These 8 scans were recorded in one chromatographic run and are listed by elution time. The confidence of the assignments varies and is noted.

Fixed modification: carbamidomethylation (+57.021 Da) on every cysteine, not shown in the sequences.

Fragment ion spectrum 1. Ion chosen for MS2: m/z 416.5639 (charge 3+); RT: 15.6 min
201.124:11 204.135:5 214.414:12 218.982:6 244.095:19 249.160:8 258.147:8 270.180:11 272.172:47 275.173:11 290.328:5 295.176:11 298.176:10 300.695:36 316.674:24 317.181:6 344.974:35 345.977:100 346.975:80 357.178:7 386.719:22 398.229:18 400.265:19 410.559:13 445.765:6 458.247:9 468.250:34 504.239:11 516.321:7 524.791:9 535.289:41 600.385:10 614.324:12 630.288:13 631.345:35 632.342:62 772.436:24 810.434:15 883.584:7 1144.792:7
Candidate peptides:
- QALYGDK(lac)KPR [probable, 90%]
Backbone bonds with an ion: 6 of 9; Protein match: Regulation of nuclear pre-mRNA domain-containing protein 1A (RPRD1A, Q96P16); Organism: Homo sapiens
Ions assigned: y2 (272.172), b3-H2O (295.176), y4++ (300.695), y6++ (386.719), y3 (400.265), parent-H2O+++ (410.559), b4-H2O (458.247), y7++ (468.250), y8++ (524.791), y4 (600.385), b6-H2O (630.288), y6 (772.436)

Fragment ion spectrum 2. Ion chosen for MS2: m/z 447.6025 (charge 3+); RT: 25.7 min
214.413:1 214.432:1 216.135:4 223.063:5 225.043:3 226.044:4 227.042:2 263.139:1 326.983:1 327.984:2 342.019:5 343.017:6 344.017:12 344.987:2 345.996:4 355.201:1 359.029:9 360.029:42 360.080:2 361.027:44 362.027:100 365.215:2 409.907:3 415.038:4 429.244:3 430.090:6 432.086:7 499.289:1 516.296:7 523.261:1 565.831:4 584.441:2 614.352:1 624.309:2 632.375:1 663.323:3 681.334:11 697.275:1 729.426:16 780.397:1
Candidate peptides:
- LPVSSKPGK(lac)ISR [unlikely, 30%]
Ions assigned: y6++ (365.215), y11+++ (409.907), y9++ (516.296), y10++ (565.831), y11++ (614.352), y5 (632.375), y6 (729.426)

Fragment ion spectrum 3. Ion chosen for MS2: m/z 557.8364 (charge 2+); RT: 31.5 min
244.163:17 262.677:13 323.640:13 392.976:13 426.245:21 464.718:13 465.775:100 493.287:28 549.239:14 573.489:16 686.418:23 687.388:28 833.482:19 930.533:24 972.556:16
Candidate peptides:
- ALPFK(lac)NKPK [possible, 60%]
- ALPFKNK(lac)PK [unlikely, 30%]
These differ only in where the modification sits.
Protein match: Ribosome biogenesis protein BMS1 homolog (BMS1, Q14692); Organism: Homo sapiens
Ions assigned for the first candidate: y2 (244.163), y7++ (465.775), y5 (686.418), y6 (833.482), y7 (930.533)

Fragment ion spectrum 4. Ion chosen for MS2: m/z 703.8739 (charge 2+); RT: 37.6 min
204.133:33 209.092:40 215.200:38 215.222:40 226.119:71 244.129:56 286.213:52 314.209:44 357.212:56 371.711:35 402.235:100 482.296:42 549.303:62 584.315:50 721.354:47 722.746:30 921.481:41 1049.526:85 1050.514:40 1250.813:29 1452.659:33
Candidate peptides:
- DKLGAK(lac)GDFPTGK with an M+1 precursor [probable, 90%]
Backbone bonds with an ion: 8 of 12; Protein match: Thyroid hormone receptor-associated protein 3 (THRAP3, Q9Y2W1); Organism: Homo sapiens
Ions assigned: y2 (204.133), b2-H2O (226.119), b2 (244.129), b3 (357.212), b7++ (371.711), y4 (402.235), y5 (549.303), y7 (721.354), y8 (921.481), y10 (1049.526)

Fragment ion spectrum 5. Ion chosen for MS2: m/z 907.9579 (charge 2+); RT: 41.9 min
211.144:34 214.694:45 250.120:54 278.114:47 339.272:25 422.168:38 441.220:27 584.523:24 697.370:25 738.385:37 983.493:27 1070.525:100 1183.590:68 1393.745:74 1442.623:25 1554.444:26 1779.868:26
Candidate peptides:
- NYGSPLISGSTPK(lac)HER [possible, 40%]
Ions assigned: int(PL) (211.144), a2 (250.120), b2 (278.114), b4 (422.168), y3 (441.220), y12++ (697.370), y5 (738.385), y8 (983.493), y9 (1070.525), y12 (1393.745)

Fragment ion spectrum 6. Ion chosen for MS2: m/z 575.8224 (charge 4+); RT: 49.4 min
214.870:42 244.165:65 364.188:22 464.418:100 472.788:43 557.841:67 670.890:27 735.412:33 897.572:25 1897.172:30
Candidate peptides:
- K(lac)KPRPPPALGPEETSASAGLPK [unlikely, 25%]
- KK(lac)PRPPPALGPEETSASAGLPK [unlikely, 15%]
These differ only in where the modification sits.
Ions assigned for the first candidate: y2 (244.165), b8++ (472.788), b10++ (557.841), b12++ (670.890), b13++ (735.412)

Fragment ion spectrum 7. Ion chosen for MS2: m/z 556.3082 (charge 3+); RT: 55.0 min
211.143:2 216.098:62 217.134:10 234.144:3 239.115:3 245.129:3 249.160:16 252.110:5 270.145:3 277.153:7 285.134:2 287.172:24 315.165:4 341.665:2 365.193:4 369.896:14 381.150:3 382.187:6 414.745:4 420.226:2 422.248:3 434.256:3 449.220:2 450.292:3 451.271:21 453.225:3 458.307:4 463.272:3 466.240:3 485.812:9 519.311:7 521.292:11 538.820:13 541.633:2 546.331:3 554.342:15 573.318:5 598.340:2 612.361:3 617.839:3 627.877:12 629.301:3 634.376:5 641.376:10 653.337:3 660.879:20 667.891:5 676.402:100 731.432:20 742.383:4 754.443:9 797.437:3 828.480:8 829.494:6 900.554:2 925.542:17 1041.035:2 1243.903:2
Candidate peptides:
- LYINHTPPPLSK(lac)SK [likely, 75%]
Ions assigned: y2 (234.144), a2 (249.160), b2 (277.153), int(INH) (365.193), y7++ (414.745), b7++ (420.226), y3 (434.256), y8++ (463.272), int(INHT) (466.240), y4 (521.292), y10-H2O++ (573.318), y5 (634.376), y6 (731.432), b6 (742.383), y7 (828.480), y8 (925.542)

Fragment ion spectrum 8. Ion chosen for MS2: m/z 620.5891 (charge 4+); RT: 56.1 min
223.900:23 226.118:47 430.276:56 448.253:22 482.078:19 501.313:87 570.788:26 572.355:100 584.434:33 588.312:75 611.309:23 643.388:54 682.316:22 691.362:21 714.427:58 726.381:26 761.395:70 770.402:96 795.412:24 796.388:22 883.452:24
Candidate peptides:
- TVK(lac)HGAPSPSHPISAPQAAAAAALR with an M+1 precursor [possible, 40%]
Ions assigned: int(PQ) (226.118), y4 (430.276), y5 (501.313), y6 (572.355), y7 (643.388), b13++ (691.362), y8 (714.427), b14-NH3++ (726.381), b15-H2O++ (761.395), b15++ (770.402)

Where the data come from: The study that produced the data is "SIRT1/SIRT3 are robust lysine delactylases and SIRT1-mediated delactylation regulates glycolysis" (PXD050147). The sample material stems from Homo sapiens. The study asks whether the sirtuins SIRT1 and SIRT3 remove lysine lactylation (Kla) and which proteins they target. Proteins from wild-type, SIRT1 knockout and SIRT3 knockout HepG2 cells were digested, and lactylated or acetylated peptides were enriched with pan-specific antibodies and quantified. Sample conditions: strain: HepG2; material: cells; health: hepatoblastoma; genotype: SIRT1 knockout; extract: lysine lactylation peptide enrichment (pan anti-Kla). Digest: trypsin. Measured on Q Exactive HF (HCD).